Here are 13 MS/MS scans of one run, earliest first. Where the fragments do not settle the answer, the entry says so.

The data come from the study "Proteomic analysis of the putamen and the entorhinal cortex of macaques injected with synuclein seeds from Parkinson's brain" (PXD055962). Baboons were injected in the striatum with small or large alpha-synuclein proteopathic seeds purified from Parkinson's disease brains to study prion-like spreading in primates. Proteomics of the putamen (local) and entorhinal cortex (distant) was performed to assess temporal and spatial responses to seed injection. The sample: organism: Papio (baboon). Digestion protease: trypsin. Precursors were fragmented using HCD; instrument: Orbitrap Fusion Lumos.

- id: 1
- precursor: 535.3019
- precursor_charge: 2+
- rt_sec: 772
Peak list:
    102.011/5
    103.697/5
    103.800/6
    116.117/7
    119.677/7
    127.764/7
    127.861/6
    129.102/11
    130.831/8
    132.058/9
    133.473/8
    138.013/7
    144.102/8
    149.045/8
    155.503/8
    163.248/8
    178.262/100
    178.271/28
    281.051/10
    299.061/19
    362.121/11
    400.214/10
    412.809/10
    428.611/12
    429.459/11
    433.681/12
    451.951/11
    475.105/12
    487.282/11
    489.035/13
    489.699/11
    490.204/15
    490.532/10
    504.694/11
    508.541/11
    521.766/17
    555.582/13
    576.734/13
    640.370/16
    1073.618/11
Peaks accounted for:
640.370: b5
129.102: y1-H2O
Peptide: LC(cam)RPLPWK 60%; alternatively anything else 40%

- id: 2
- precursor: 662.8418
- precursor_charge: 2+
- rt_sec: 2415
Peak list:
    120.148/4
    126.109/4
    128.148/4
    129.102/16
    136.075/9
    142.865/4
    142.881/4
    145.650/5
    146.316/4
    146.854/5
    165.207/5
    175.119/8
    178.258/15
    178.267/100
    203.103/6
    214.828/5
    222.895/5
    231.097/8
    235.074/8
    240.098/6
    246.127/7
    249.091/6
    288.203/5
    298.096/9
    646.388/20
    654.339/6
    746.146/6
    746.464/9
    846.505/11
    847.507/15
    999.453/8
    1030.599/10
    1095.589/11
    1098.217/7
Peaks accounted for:
175.119: y1
288.203: y2
646.388: y6
846.505: y8
231.097: b2
203.103: a2
Peptide: TETM(ox)TVSSLAIR 90%
Matched intensity: 16%; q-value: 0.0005; Source protein: Erythrocyte membrane protein band 4.1 like 1 (EPB41L1, A0A2I3M5V1)

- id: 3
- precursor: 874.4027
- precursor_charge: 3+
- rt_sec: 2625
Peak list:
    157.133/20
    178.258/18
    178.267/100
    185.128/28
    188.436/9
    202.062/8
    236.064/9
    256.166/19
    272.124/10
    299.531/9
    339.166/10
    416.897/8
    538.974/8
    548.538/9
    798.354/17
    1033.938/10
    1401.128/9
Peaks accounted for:
798.354: y14++
1033.938: y18++
185.128: b2
256.166: b3
157.133: a2
272.124: int AAE
Peptide: ALAAEVEVQDGPNENGEM(ox)FM(ox)RPGK 60%; alternatively anything else 40%

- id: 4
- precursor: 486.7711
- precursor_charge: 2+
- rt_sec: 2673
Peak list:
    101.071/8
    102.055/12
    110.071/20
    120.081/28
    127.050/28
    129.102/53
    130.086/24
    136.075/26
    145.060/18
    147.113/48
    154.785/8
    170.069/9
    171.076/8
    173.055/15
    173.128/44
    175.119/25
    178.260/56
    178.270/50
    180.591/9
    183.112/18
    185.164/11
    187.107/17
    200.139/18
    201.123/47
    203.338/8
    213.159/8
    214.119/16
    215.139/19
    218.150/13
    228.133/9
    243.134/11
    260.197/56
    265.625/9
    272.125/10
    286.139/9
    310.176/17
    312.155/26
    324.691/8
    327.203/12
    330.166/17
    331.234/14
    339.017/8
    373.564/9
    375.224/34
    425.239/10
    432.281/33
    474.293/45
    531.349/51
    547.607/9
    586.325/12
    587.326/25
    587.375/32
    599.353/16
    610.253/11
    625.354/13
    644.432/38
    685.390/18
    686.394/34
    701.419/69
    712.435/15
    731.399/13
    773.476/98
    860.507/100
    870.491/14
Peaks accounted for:
147.113: y1
260.197: y2
375.224: y3
474.293: y4
587.375: y5
701.419: y6
173.055: b2
272.125: b3
129.102: y1-H2O
130.086: y1-NH3
145.060: a2
327.203: int VNI
Peptide: GDVNIVDLK 99%
Matched intensity: 26%; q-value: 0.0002; Source protein: Phosphodiesterase (PDE1A, A0A8I5N413)
Apparently also in the isolation window: LSEIVTLAK, charge 2, m/z 487.30; its peaks: b2 201.123, y2 218.150, b3 330.166, y3 331.234, y4 432.281, y5 531.349, y6 644.432, y7 773.476, y8 860.507

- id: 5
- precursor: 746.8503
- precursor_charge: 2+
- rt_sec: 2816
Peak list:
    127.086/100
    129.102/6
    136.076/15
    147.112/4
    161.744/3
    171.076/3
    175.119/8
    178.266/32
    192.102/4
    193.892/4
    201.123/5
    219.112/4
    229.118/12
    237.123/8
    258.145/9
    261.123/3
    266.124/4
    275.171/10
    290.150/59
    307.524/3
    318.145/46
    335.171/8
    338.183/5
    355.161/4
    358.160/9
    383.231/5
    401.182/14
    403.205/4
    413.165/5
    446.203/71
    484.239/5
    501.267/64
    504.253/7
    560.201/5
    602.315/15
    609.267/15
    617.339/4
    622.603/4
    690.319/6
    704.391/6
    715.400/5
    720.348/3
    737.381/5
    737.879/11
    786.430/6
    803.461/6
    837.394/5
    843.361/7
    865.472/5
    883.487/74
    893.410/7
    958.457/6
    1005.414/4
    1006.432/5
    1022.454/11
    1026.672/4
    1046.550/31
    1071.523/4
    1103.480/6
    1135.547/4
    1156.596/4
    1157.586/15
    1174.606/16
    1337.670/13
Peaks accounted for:
175.119: y1
403.205: y3
504.253: y4
617.339: y5
893.410: y7
1022.454: y8
1135.547: y9
690.319: y11++
229.118: b2
358.160: b3
958.457: y8-CH4SO
1005.414: y8-NH3
201.123: a2
Peptide: LDELEEM(ox)LTNNR 90%
Matched intensity: 10%; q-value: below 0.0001; Source protein: NADH dehydrogenase [ubiquinone] iron-sulfur protein 2, mitochondrial (NDUFS2, A0A096NQK6)

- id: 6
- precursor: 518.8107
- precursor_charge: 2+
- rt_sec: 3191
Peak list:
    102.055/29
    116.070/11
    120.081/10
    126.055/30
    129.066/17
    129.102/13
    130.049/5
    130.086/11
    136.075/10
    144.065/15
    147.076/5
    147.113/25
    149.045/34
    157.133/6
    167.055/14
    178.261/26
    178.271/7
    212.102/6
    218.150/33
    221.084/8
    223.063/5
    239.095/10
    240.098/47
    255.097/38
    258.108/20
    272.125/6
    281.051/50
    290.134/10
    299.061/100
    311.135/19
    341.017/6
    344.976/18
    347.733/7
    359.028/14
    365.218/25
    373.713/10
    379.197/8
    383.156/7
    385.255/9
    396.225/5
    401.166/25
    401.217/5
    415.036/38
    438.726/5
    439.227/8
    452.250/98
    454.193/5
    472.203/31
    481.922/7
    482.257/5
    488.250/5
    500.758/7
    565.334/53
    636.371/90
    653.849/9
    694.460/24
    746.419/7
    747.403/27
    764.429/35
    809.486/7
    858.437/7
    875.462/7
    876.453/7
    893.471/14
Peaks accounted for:
385.255: y3
694.460: y6
347.733: y6++
809.486: y7
129.066: b2
Peptide: AGVDPLVPLR 90%
Matched intensity: 5%; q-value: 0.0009; Source protein: N-acetyl-D-glucosamine kinase (NAGK, A0A096N0X7)

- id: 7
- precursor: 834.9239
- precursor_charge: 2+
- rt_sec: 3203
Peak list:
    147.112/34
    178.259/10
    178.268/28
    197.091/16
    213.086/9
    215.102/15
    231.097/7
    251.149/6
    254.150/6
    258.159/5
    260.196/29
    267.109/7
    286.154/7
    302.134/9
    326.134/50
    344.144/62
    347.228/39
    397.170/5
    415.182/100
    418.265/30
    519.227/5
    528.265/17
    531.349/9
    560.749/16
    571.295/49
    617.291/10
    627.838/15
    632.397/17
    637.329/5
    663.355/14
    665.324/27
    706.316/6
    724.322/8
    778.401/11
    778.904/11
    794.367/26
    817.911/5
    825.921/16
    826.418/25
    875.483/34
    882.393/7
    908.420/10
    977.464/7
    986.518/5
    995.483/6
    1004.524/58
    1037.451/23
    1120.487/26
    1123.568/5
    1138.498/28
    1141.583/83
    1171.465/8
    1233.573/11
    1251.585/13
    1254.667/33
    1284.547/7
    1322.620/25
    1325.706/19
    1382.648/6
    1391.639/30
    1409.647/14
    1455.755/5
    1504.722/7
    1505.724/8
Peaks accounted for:
147.112: y1
260.196: y2
347.228: y3
418.265: y4
531.349: y5
632.397: y6
875.483: y8
1004.524: y9
1141.583: y10
571.295: y10++
1254.667: y11
627.838: y11++
1325.706: y12
663.355: y12++
778.401: y14++
215.102: b2
344.144: b3
415.182: b4
528.265: b5
665.324: b6
794.367: b7
1037.451: b9
519.227: b9++
1138.498: b10
1251.585: b11
1322.620: b12
1409.647: b13
986.518: y9-H2O
1123.568: y10-H2O
197.091: b2-H2O
326.134: b3-H2O
397.170: b4-H2O
1120.487: b10-H2O
560.749: b10-H2O++
1233.573: b11-H2O
617.291: b11-H2O++
1391.639: b13-H2O
1504.722: b14-H2O
637.329: a6
825.921: p-H2O++
826.418: p-NH3++
213.086: int TE-H2O
231.097: int TE
251.149: int LH
267.109: int HE
302.134: int TEA
778.904: y14++ iso1
1505.724: b14-H2O iso1
Peptide: (ac)-ATEALHENETLASLK 99%
Matched intensity: 89%; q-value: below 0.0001

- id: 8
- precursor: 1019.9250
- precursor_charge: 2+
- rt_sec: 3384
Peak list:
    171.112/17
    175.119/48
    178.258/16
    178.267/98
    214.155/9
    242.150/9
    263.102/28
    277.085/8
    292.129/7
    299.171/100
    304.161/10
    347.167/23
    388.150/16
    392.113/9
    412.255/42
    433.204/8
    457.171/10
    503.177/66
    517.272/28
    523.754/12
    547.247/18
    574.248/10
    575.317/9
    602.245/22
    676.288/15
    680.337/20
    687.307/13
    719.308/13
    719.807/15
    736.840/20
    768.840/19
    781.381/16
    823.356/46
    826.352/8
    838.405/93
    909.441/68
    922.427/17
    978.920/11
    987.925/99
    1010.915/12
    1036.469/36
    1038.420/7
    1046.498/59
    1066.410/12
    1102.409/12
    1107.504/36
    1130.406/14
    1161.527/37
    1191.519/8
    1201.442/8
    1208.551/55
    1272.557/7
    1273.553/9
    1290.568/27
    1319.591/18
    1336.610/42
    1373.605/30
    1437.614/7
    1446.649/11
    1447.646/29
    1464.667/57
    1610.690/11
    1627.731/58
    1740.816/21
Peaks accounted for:
175.119: y1
347.167: y3
517.272: y5
680.337: y6
781.381: y7
838.405: y8
909.441: y9
1046.498: y10
523.754: y10++
1161.527: y11
1290.568: y12
1437.614: y13
719.308: y13++
768.840: y14++
826.352: y15++
388.150: b3
503.177: b4
602.245: b5
1130.406: b9
1201.442: b10
1272.557: y12-H2O
1273.553: y12-NH3
1373.605: y13-CH4SO
687.307: y13-CH4SO++
736.840: y14-CH4SO++
1066.410: b9-CH4SO
574.248: a5
1102.409: a9
987.925: p-CH4SO++
1010.915: p-H2O++
392.113: int M(ox)ED
719.807: y13++ iso1
Peptide: (pyro)-QEFDVM(ox)EDHAGTYGLGDR 99%
Matched intensity: 50%; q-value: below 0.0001; Source protein: Microtubule-associated protein (MAPT, A0A096P681)
Apparently also in the isolation window: AVQLYQQTANVFENEER, charge 2, m/z 1019.99; its peaks: b2 171.112, b3 299.171, y2 304.161, b4 412.255, y3 433.204, y4 547.247, b5 575.317, y5 676.288, y6 823.356, y7 922.427, y8 1036.469, y9 1107.504, y10 1208.551, y11 1336.610, y12 1464.667, y13 1627.731, y14 1740.816

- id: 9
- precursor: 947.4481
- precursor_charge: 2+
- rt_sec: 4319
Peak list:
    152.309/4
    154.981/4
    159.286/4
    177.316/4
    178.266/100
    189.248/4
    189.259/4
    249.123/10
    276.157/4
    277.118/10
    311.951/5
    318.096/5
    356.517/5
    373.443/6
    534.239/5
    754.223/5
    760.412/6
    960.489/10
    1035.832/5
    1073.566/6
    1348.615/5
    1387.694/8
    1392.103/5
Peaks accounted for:
276.157: y2
534.239: y4
760.412: y6
960.489: y8
1073.566: y9
1387.694: y12
277.118: b2
249.123: a2
Peptide: FEETGQELAELLEEEK 90%
Matched intensity: 27%; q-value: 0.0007; Source protein: ADP-ribosylation factor-like protein 3 (ARL3, A0A2I3NGP0)

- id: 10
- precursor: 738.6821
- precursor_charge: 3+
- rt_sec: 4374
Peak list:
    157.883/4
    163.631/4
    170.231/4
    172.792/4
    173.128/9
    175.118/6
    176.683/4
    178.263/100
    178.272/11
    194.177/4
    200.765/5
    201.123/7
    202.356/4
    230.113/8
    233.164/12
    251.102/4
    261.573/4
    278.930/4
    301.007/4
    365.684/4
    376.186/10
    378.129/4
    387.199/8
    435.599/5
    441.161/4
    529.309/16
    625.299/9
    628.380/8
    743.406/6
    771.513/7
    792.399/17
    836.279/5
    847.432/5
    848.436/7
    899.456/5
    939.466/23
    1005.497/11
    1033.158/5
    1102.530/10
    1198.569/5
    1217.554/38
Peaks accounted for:
175.118: y1
529.309: y5
628.380: y6
743.406: y7
1005.497: y9
230.113: b2
Peptide: TQPYDVYDQVDFDVPIGSR 90%
Matched intensity: 13%; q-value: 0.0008; Source protein: NADH dehydrogenase [ubiquinone] iron-sulfur protein 2, mitochondrial (NDUFS2, A0A096NQK6)

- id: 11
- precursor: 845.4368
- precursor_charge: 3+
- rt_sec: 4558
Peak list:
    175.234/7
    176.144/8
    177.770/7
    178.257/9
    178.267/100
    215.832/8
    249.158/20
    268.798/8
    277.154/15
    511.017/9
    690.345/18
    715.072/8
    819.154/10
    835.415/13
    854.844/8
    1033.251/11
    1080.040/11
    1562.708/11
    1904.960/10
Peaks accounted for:
690.345: y6
835.415: y15++
1080.040: y19++
277.154: b2
249.158: a2
Peptide: LYVVNLYGPTHTLELMPPDSFK 60%; alternatively anything else 40%

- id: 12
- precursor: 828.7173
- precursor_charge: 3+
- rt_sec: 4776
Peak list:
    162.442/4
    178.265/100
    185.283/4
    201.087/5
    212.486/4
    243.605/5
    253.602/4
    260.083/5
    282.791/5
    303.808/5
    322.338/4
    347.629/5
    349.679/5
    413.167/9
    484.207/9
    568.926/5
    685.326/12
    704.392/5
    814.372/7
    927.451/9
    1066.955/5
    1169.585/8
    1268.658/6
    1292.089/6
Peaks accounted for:
685.326: y5
814.372: y6
927.451: y7
1169.585: y9
1268.658: y10
201.087: b2
413.167: b4-H2O
484.207: b5-H2O
Peptide: (ac)-SAETASGPTEDQVEILEYNFNK 90%
Matched intensity: 27%; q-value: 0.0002; Source protein: Homeodomain-only protein (HOPX, A0A096NFP4)

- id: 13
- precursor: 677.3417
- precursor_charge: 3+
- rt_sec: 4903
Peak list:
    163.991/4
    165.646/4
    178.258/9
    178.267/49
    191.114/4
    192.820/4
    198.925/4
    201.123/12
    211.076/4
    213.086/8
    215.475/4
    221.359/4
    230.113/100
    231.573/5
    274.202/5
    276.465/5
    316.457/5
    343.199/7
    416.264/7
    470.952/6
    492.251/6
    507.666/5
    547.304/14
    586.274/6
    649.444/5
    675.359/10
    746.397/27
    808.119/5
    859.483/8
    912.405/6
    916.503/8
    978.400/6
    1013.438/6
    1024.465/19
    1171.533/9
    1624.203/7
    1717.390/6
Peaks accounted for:
416.264: y3
547.304: y4
675.359: y5
746.397: y6
859.483: y7
1024.465: b9
1171.533: b10
586.274: b10++
201.123: a2
Peptide: DLSSHQLNEFLAQMLQR 90%
Matched intensity: 28%; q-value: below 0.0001; Source protein: Leukotriene A(4) hydrolase (LTA4H, A0A8I5NWJ3)